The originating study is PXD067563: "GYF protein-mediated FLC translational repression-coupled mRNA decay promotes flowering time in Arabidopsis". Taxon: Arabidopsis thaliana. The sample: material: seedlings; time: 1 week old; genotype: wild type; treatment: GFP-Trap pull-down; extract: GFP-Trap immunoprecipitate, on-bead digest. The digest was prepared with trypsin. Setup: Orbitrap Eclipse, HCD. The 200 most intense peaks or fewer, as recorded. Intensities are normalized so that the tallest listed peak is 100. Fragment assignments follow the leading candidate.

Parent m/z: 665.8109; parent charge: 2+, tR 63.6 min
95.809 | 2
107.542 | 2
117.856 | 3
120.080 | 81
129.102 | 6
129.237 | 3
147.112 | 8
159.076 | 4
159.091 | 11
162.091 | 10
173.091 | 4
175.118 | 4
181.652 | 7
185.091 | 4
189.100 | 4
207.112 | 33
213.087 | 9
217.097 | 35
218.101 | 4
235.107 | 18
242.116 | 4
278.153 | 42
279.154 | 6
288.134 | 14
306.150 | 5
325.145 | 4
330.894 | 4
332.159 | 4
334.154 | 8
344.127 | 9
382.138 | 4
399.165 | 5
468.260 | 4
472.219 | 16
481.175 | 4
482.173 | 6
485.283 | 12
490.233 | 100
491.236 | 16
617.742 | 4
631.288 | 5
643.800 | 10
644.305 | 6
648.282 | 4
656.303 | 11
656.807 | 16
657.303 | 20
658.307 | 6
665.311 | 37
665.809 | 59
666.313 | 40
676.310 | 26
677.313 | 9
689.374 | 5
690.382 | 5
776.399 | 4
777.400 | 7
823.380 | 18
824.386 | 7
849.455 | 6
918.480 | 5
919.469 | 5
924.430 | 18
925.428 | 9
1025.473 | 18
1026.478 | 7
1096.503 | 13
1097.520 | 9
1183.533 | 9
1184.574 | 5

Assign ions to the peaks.
- y1 +K, 147.112
- y2 +M, 278.153
- y4 +PD, 490.233
- y5 +W, 676.310
- y6 +F, 823.380
- y7 +T, 924.430
- y8 +T, 1025.473
- y9 +A, 1096.503
- y10 +S, 1183.533
- b2 +FS, 235.107
- y1-H2O, 129.102
- y4-H2O, 472.219
- b2-H2O, 217.097
- b3-H2O, 288.134
- a2, 207.112
- parent-H2O++, 656.807
- parent-NH3++, 657.303
- parent++, 665.809
- internal SA, 159.076
- internal AT, 173.091
- internal PD-CO, 185.091
- internal PD, 213.087
- internal FW, 334.154
- internal PDM, 344.127
- internal WPD, 399.165
- immonium F, 120.080
- immonium W, 159.091
- b2-H2O 13C, 218.101
- y2 13C, 279.154
- y4 13C, 491.236
- parent++ 13C, 666.313
- y5 13C, 677.313
- y6 13C, 824.386
- y7 13C, 925.428
- y8 13C, 1026.478

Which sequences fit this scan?
* FSATTFWPDMK | 99%

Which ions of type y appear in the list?
y1, y2, y4, y5, y6, y7, y8, y9 and y10.